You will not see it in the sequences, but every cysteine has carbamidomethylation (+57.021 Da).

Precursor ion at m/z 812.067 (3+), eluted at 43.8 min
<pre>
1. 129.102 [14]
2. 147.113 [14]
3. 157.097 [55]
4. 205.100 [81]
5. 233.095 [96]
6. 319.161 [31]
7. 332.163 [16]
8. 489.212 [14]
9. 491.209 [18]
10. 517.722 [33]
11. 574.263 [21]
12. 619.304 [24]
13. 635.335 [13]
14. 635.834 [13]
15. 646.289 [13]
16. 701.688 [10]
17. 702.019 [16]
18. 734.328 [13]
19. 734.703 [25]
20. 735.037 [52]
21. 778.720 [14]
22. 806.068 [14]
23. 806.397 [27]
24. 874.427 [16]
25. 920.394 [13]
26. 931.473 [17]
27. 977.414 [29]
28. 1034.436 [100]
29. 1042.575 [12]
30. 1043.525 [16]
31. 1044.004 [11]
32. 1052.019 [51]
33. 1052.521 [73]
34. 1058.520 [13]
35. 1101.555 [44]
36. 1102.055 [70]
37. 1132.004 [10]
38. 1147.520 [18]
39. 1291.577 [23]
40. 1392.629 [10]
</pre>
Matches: {"TMVGGQLKNLTGSLGGGEDKGDGDK": "99%"}
Calculated monoisotopic mass: 2433.1806 Da
Explained intensity: 92%
Bonds covered: 15 of 24
Source protein: Complexin-3 (CPLX3, Q8WVH0)
Precursor neutral mass: 2433.179 Da
Stretches of unproven order: T1-M2, G4-Q6, K8-L10, G12-S13, G17-E18, G21-D22, G23-D24
Assigned peaks:
129.10 y1-H2O
147.11 y1
157.10 int(VG)
205.10 a2
233.10 b2
319.16 y3
332.16 b3
489.21 y10++
491.21 y5
517.72 y11++
574.26 b6
619.30 y6
635.34 b13-H2O++
635.83 b13-H2O++ isotope
646.29 y14++
734.33 y7
734.70 y23+++
735.04 y23+++ isotope
806.07 p-H2O+++
806.40 p-NH3+++
874.43 y18++
920.39 y9
977.41 y10
1034.44 y11
1042.58 b10
1052.02 y22++
1052.52 y22++ isotope
1058.52 b22++
1101.56 y23++
1102.06 y23++ isotope
1147.52 y12
1291.58 y14
1392.63 y15

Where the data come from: Species: Homo sapiens. Proteins were digested with trypsin. Fragmentation was carried out by HCD.